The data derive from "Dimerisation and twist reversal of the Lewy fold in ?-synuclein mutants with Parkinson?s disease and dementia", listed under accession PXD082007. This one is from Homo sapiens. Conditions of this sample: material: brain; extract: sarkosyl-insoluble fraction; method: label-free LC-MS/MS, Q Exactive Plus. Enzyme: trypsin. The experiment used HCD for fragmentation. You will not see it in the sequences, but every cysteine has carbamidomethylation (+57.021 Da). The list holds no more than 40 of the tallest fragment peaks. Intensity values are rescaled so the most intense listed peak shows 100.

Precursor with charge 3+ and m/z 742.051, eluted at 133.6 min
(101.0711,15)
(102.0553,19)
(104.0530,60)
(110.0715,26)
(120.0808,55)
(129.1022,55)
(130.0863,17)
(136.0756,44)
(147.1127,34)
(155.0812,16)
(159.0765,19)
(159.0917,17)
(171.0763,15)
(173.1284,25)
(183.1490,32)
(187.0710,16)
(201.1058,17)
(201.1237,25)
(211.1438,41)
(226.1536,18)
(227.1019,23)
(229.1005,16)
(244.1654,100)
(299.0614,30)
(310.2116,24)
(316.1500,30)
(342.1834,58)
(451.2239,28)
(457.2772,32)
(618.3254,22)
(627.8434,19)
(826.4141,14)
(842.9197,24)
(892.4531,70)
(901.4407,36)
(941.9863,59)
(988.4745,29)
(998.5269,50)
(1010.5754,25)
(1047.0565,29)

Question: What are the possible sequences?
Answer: MPLVVSRINPESPADTCIPK
Posterior probability: 99%
Alternatives: n/a

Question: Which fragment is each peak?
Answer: {"147.11": "y1", "244.17": "y2", "618.33": "y5", "901.44": "y8", "451.22": "y8++", "988.47": "y9", "842.92": "y15++", "892.45": "y16++", "941.99": "y17++", "998.53": "y18++", "1047.06": "y19++", "229.10": "b2", "342.18": "b3", "1010.58": "b9", "129.10": "y1-H2O", "130.09": "y1-NH3", "226.15": "y2-H2O", "201.11": "a2", "159.08": "internal AD-CO", "183.15": "internal PL-CO", "187.07": "internal AD", "211.14": "internal PL", "227.10": "internal PE", "310.21": "internal PLV", "102.06": "imm. E", "104.05": "imm. M"}

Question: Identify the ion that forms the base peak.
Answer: The peak at m/z 244.1654 comes from y2, that is, the last 2 residues (PK), charge 1+.

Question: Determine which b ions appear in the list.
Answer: b2, b3 and b9.

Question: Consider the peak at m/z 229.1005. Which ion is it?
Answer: Ion: b2. m/z: 229.1005. Corresponds to the first 2 residues (MP), charge 1+.